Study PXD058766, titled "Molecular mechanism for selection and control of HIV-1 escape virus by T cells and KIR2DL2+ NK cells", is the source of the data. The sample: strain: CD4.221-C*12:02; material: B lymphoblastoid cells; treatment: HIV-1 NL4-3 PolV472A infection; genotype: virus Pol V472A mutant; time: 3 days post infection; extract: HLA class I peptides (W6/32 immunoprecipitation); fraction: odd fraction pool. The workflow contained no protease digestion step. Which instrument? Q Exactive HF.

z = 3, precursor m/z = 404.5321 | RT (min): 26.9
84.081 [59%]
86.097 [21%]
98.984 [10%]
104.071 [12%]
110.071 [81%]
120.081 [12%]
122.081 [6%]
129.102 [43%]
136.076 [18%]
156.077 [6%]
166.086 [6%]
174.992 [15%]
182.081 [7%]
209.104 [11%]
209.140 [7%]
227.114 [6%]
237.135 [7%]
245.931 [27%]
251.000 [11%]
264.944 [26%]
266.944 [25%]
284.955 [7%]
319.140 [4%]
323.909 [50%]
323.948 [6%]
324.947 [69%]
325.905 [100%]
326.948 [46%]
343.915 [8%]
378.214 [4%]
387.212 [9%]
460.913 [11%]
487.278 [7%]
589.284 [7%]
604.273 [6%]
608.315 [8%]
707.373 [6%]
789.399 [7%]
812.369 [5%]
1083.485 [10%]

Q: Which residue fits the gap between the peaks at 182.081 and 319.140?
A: The match is histidine (H): gap 137.059, residue mass 137.059.

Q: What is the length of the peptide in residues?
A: 11 residues long.

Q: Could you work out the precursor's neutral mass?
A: The expression (m/z − 1.00728) × 3 evaluates to 1210.574 Da.

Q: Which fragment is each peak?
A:
182.081	y1+
319.140	y2+
604.273	y5+
812.369	y7+
1083.485	y10+
608.315	b6+
84.081	imm K-NH3
110.071	imm H
136.076	imm Y

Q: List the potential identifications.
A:
* KAAEAHVDAHY [0.99]

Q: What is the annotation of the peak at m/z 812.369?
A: Ion: y7+. m/z: 812.369. Corresponds to the last 7 residues (AHVDAHY), charge 1+.

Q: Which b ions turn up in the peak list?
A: b6.

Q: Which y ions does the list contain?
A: y1, y2, y5, y7 and y10.